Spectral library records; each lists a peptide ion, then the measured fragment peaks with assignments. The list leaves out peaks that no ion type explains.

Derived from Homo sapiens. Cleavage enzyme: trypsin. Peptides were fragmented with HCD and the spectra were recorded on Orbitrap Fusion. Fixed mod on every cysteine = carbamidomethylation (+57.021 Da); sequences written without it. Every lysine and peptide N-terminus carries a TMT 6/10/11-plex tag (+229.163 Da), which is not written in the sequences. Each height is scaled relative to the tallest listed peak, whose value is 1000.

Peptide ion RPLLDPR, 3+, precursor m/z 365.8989
pk 157.109 33 (y1-18)
pk 158.092 126 (y1-17)
pk 175.118 656 (y1)
pk 193.639 52 (b1^2)
pk 230.170 362 (tag ion)
pk 233.652 39 (b2-17^2)
pk 254.161 69 (y2-18)
pk 255.143 101 (y2-17)
pk 272.171 1000 (y2)
pk 298.708 80 (b3^2)
pk 355.251 63 (b4^2)
pk 412.762 559 (b5^2)
pk 466.302 33 (b2-17)
pk 500.279 31 (y4)
pk 579.377 149 (b3-17)
How sure: very likely

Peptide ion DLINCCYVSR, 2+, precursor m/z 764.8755
pk 133.043 404 (imm(C(cam)))
pk 136.075 615 (imm(Y))
pk 158.092 241 (y1-17)
pk 175.118 789 (y1)
pk 230.170 843 (tag ion)
pk 245.124 212 (y2-17)
pk 262.150 171 (y2)
pk 275.081 138 (int. NC)
pk 296.103 73 (int. CY-28)
pk 321.069 86 (int. CC)
pk 324.098 73 (int. CY)
pk 343.208 152 (y3-18)
pk 344.190 124 (y3-17)
pk 345.196 1000 (b1)
pk 361.220 85 (y3)
pk 430.285 286 (a2)
pk 435.110 105 (int. NCC)
pk 458.280 663 (b2)
pk 484.131 102 (int. CCY)
pk 524.280 165 (y4)
pk 543.369 106 (a3)
pk 571.364 613 (b3)
pk 684.308 76 (y5)
pk 685.408 483 (b4)
pk 755.868 105 (prec-18^2)
pk 844.336 159 (y6)
pk 941.358 119 (y7-17)
pk 958.385 468 (y7)
pk 977.473 198 (a6)
pk 1005.467 372 (b6)
pk 1071.470 314 (y8)
pk 1140.541 108 (a7)
pk 1167.519 69 (y9-17)
pk 1168.527 238 (b7)
pk 1184.550 882 (y9)
pk 1267.600 81 (b8)
How sure: near certain